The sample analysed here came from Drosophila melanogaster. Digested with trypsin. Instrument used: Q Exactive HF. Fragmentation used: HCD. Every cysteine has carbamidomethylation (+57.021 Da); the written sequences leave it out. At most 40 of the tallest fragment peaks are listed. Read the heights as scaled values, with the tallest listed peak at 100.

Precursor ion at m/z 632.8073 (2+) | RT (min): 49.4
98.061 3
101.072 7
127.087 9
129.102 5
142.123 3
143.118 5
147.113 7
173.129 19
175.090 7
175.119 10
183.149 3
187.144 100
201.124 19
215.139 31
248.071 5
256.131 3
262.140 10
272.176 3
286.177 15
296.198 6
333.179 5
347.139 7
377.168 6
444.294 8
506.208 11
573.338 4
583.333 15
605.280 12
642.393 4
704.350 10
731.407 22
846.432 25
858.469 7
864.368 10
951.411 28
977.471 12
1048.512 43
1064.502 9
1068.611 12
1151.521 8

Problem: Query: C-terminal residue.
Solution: Lysine, written K.

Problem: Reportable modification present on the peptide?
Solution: No.

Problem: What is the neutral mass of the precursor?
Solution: Neutral mass = 2 × (m/z − 1.00728) = 1263.600 Da.

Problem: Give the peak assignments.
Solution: 147.11 = y1+ | 262.14 = y2+ | 377.17 = y3+ | 506.21 = y4+ | 605.28 = y5+ | 704.35 = y6+ | 951.41 = y8+ | 1064.50 = y9+ | 1151.52 = y10+ | 201.12 = b2+ | 129.10 = y1-H2O+ | 296.20 = b3-H2O+ | 173.13 = a2+ | 347.14 = SCV internal

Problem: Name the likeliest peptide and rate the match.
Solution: {"LSISCVVEDDK": "99%"}

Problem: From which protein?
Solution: Probable elongation factor 1-delta (eEF1delta, Q9VL18), residues 218 to 228.

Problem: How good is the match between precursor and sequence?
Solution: theoretical_mz=632.8081; error=-1.3 ppm.

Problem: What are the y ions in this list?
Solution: y1, y2, y3, y4, y5, y6, y8, y9 and y10.